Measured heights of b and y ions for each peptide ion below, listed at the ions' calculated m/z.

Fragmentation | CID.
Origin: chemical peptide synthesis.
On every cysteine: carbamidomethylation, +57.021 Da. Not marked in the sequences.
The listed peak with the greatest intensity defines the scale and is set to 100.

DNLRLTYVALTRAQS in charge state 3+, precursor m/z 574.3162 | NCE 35
-----
808.449=100 "b14 2+"
744.420=72 "b13 2+"
562.294=61 "y5"
523.785=44 "b9 2+"
630.851=42 "b11 2+"
708.902=42 "b12 2+"
488.267=33 "b8 2+"
746.416=22 "y7"
461.247=19 "y4"
675.378=19 "y6"
580.327=14 "b10 2+"
305.146=8 "y3"
438.732=8 "b7 2+"
876.457=8 "b7"
975.526=8 "b8"
1046.563=8 "b9"
234.108=6 "y2"
338.193=6 "y6 2+"
373.711=6 "y7 2+"
357.201=3 "b6 2+"
423.246=3 "y8 2+"
499.262=3 "b4"
689.894=3 "y12 2+"
845.484=3 "y8"
-----

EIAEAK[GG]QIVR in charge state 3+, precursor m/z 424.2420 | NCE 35
-----
515.330=100 "y4"
414.756=83 "y6 2+"
514.796=67 "y8 2+"
387.271=54 "y3"
274.187=46 "y2"
379.238=43 "y5 2+"
479.277=21 "y7 2+"
442.727=13 "b7 2+"
258.169=10 "y4 2+"
243.134=9 "b2"
571.338=9 "y9 2+"
175.119=6 "y1"
314.171=6 "b3"
443.214=6 "b4"
378.698=5 "b6 2+"
194.139=3 "y3 2+"
499.269=2 "b8 2+"
548.803=1 "b9 2+"
-----

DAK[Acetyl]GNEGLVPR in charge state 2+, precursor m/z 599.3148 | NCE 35
-----
272.172=100 "y2"
506.283=74 "y9 2+"
926.458=67 "b9"
841.453=64 "y8"
371.240=52 "y3"
357.177=33 "b3"
541.346=23 "y5"
827.389=15 "b8"
657.284=10 "b6"
784.431=9 "y7"
670.388=8 "y6"
357.656=7 "b7 2+"
528.241=6 "b5"
484.324=5 "y4"
175.119=4 "y1"
414.198=4 "b4"
512.259=3 "b10 2+"
714.305=3 "b7"
1011.558=2 "y9"
1023.511=2 "b10"
187.071=1 "b2"
335.698=1 "y6 2+"
-----

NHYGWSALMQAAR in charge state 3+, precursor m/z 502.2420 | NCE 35
-----
465.217=100 "b8 2+"
576.292=82 "y5"
445.252=66 "y4"
630.285=41 "b11 2+"
530.737=39 "b9 2+"
816.342=33 "b7"
594.766=29 "b10 2+"
345.192=26 "y6 2+"
317.193=25 "y3"
408.675=23 "b7 2+"
689.376=23 "y6"
929.426=20 "b8"
288.650=19 "y5 2+"
246.156=15 "y2"
665.803=14 "b12 2+"
380.710=8 "y7 2+"
175.119=6 "y1"
658.273=5 "b5"
745.305=5 "b6"
424.226=4 "y8 2+"
223.130=3 "y4 2+"
517.266=3 "y9 2+"
329.640=2 "b5 2+"
373.156=2 "b6 2+"
472.194=2 "b4"
760.413=2 "y7"
159.100=1 "y3 2+"
1060.467=1 "b9"
-----

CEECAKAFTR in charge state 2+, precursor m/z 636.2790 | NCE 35
-----
494.272=100 "y4"
622.367=61 "y5"
423.235=55 "y3"
982.477=53 "y8"
853.435=52 "y7"
491.742=48 "y8 2+"
693.404=36 "y6"
419.123=32 "b3"
290.081=24 "b2"
276.167=20 "y2"
556.264=20 "y9 2+"
579.154=19 "b4"
849.323=18 "b7"
650.191=11 "b5"
996.391=10 "b8"
427.221=9 "y7 2+"
498.699=8 "b8 2+"
549.223=8 "b9 2+"
1097.439=8 "b9"
778.286=7 "b6"
389.647=3 "b6 2+"
425.165=3 "b7 2+"
1111.520=2 "y9"
347.206=1 "y6 2+"
-----

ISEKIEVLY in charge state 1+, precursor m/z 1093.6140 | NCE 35
-----
912.540=100 "b8"
799.456=57 "b7"
571.345=12 "b5"
700.388=10 "b6"
458.261=4 "b4"
764.455=3 "y6"
893.498=2 "y7"
-----

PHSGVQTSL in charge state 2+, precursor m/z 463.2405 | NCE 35
-----
606.299=100 "b6"
397.693=88 "b8 2+"
707.347=76 "b7"
478.241=64 "b5"
219.134=58 "y2"
448.240=58 "y4"
320.182=45 "y3"
794.379=39 "b8"
235.119=27 "b2"
354.177=21 "b7 2+"
303.653=12 "b6 2+"
691.362=9 "y7"
322.151=6 "b3"
379.172=3 "b4"
547.309=3 "y5"
-----

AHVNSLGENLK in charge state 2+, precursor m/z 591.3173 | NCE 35
-----
973.531=100 "y9"
874.463=82 "y8"
209.103=58 "b2"
308.172=39 "b3"
760.420=33 "y7"
560.304=31 "y5"
555.799=24 "y10 2+"
673.388=16 "y6"
422.215=14 "b4"
622.331=12 "b6"
1035.522=11 "b10"
374.240=8 "y3"
509.247=7 "b5"
808.395=7 "b8"
922.438=6 "b9"
461.723=4 "b9 2+"
503.282=4 "y4"
518.265=3 "b10 2+"
679.352=3 "b7"
260.197=2 "y2"
487.269=2 "y9 2+"
280.656=1 "y5 2+"
404.701=1 "b8 2+"
-----

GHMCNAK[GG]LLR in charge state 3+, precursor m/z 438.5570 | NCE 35
-----
401.287=100 "y3"
288.203=34 "y2"
600.202=34 "b5"
357.735=32 "y5 2+"
560.292=22 "y8 2+"
643.425=21 "y4"
457.192=16 "b7 2+"
671.239=15 "b6"
322.216=14 "y4 2+"
175.119=13 "y1"
513.734=12 "b8 2+"
195.088=11 "b2"
414.756=10 "y6 2+"
570.276=8 "b9 2+"
486.159=7 "b4"
326.128=6 "b3"
336.123=6 "b6 2+"
494.771=6 "y7 2+"
243.583=4 "b4 2+"
300.604=3 "b5 2+"
714.462=3 "y5"
201.147=2 "y3 2+"
828.505=2 "y6"
628.821=1 "y9 2+"
-----

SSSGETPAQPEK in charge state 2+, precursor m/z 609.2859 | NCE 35
-----
373.208=100 "y3"
669.357=89 "y6"
845.364=63 "b9"
770.404=62 "y7"
522.254=43 "y10 2+"
549.215=23 "b6"
956.468=17 "y9"
448.167=14 "b5"
899.447=9 "y8"
1043.500=8 "y10"
501.267=6 "y4"
717.305=5 "b8"
1071.459=5 "b11"
478.738=3 "y9 2+"
385.706=2 "y7 2+"
565.770=2 "y11 2+"
572.304=2 "y5"
276.155=1 "y2"
319.125=1 "b4"
-----